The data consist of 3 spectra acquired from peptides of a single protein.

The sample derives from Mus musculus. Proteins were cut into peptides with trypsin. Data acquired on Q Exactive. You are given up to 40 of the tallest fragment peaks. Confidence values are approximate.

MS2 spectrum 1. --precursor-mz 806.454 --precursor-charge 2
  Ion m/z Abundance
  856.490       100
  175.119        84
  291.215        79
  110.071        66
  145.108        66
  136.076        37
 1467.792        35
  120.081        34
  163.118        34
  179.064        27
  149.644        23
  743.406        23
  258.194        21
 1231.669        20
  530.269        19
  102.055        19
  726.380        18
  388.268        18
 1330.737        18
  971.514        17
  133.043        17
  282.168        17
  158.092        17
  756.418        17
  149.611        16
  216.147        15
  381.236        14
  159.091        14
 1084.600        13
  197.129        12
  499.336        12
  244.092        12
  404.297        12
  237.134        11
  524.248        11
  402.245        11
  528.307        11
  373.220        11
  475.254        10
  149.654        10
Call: [iTRAQ4plex]-HVFIDLPTLQER
Probability correct: 99%
Lower-ranked matches: -
Fragment matches: {"175.119": "y1", "743.406": "y6", "856.490": "y7", "971.514": "y8", "1084.600": "y9", "1231.669": "y10", "1330.737": "y11", "282.168": "b1", "381.236": "b2", "528.307": "b3", "756.418": "b5", "158.092": "y1-NH3", "726.380": "y6-NH3", "475.254": "int(VFID)", "102.055": "immonium E", "110.071": "immonium H", "120.081": "immonium F", "145.108": "whole tag"}

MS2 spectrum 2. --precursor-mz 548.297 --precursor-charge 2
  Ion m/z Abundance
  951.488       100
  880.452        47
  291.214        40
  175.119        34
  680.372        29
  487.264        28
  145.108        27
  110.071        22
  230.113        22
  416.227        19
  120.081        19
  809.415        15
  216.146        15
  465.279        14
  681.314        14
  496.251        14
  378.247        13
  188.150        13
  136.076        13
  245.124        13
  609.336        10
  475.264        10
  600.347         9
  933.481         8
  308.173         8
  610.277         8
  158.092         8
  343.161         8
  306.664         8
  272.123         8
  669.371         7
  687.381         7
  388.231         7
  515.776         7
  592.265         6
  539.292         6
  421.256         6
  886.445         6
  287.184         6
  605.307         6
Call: [iTRAQ4plex]-AAEAISFSR
Probability correct: 99%
Lower-ranked matches: -
Fragment matches: {"175.119": "y1", "496.251": "y4", "609.336": "y5", "680.372": "y6", "809.415": "y7", "880.452": "y8", "216.146": "b1", "287.184": "b2", "416.227": "b3", "487.264": "b4", "600.347": "b5", "687.381": "b6", "158.092": "y1-NH3", "245.124": "y2-NH3", "669.371": "b6-H2O", "188.150": "a1", "388.231": "a3", "539.292": "p-H2O++", "272.123": "int(AEA)", "120.081": "immonium F", "145.108": "whole tag"}

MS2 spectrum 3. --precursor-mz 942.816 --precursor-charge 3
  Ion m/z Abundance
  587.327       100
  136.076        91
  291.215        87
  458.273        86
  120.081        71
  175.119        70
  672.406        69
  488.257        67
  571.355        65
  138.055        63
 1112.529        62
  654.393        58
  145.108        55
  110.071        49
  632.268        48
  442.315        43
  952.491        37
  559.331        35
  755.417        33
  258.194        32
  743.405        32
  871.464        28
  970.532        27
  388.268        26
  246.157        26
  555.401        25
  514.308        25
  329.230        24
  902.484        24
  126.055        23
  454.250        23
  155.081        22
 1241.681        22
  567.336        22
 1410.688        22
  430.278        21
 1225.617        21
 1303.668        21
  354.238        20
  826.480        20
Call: [iTRAQ4plex]-LAELTPGFSGADIANIC[Carbamidomethyl]NEAALHAAR
Probability correct: 99%
Lower-ranked matches: -
Fragment matches: {"175.119": "y1", "246.157": "y2", "454.250": "y4", "567.336": "y5", "952.491": "y9", "1112.529": "y10", "1225.617": "y11", "1410.688": "y13", "258.194": "b1", "329.230": "b2", "458.273": "b3", "571.355": "b4", "672.406": "b5", "826.480": "b7", "1303.668": "b12", "654.393": "b5-H2O", "430.278": "a3", "155.081": "int(PG)", "110.071": "immonium H", "120.081": "immonium F", "145.108": "whole tag"}

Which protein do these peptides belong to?
Mitochondrial inner membrane m-AAA protease component paraplegin (Spg7, Q3ULF4).

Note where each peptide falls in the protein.
HVFIDLPTLQER (474-485), LAELTPGFSGADIANICNEAALHAAR (509-534), AAEAISFSR (634-642).

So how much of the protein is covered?
47/781 residues (6%).